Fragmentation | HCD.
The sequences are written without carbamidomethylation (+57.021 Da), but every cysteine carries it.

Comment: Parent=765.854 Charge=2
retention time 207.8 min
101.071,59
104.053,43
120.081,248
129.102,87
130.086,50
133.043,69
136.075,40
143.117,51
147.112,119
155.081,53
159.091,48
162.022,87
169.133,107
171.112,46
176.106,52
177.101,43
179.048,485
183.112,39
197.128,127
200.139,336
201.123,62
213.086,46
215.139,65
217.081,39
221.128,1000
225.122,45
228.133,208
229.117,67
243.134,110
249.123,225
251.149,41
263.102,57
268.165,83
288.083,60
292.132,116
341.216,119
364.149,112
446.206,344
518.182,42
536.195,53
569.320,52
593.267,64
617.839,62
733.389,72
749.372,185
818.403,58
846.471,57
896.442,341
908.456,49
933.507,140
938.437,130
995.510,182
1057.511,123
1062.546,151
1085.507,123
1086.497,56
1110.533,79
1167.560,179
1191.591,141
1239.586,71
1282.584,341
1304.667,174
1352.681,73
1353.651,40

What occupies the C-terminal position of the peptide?
The residue is cysteine (C).

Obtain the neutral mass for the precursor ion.
1529.693 Da, from (m/z − 1.00728) × 2.

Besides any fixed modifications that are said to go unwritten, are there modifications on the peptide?
No modification to report.

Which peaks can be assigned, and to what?
179.048 y1 +C, 292.132 y2 +L, 446.206 y4 +PG, 593.267 y5 +F, 749.372 y6 +R, 896.442 y7 +F, 995.510 y8 +V, 1110.533 y9 +D, 1167.560 y10 +G, 1282.584 y11 +D, 249.123 b2 +TF, 364.149 b3 +D, 536.195 b5 +GD, 938.437 b8 +VFR, 1085.507 b9 +F, 1239.586 b11 +PG, 1352.681 b12 +L, 518.182 b5-18, 221.128 a2, 1057.511 a9, 143.117 GL-28 internal, 155.081 PG internal, 171.112 GL internal, 263.102 FD internal, 268.165 PGL internal, 288.083 DGD internal, 120.081 F immonium, 133.043 C(cam) immonium

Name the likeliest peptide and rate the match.
TFDGDVFRFPGLC
Certainty: 0.99

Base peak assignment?
The peak at m/z 221.128 is assigned to a2, which represents the first 2 residues (TF), charge 1+, minus CO.

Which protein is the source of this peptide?
Mucin-2 (MUC2, Q02817), residues 47 to 59 (other genes whose proteins hold it: 2).